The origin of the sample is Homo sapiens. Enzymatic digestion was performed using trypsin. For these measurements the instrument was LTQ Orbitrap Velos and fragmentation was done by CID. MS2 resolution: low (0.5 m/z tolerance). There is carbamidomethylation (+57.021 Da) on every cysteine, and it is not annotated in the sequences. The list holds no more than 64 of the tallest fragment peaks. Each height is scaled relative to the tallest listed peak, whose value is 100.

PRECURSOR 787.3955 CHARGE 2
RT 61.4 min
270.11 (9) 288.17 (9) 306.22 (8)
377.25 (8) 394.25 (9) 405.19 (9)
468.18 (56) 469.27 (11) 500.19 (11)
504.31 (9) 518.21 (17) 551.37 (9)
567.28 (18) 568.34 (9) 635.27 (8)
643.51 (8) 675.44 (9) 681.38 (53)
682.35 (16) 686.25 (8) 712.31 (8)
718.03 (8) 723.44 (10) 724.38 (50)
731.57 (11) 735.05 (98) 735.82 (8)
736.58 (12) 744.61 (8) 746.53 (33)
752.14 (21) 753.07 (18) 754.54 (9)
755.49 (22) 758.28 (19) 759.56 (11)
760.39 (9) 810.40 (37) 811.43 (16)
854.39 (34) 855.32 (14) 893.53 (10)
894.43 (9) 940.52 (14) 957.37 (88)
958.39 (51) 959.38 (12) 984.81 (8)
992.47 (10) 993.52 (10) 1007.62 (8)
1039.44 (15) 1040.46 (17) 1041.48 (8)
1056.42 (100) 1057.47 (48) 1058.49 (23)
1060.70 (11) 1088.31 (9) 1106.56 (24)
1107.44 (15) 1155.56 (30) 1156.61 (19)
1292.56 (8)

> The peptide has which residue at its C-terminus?
K (lysine).

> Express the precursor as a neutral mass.
1572.776 Da, the result of (m/z minus 1.00728) times 2.

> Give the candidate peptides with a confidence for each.
1. ISSMVVM[+15.9949]ENVGQQK[+8.0142], probability 99%

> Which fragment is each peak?
1056.42 y9+, 957.37 y8+, 468.18 y4+, 681.38 y6+, 958.39 y8+ isotope, 1057.47 y9+ isotope, 810.40 y7+, 1155.56 y10+, 1106.56 b10+, 1156.61 y10+ isotope, 567.28 y5+, 518.21 b5+, 811.43 y7+ isotope, 682.35 y6+ isotope, 1039.44 y9-NH3+, 1107.44 b10+ isotope, 500.19 b5-H2O+, 469.27 y4+ isotope, 288.17 b3+, 270.11 b3-H2O+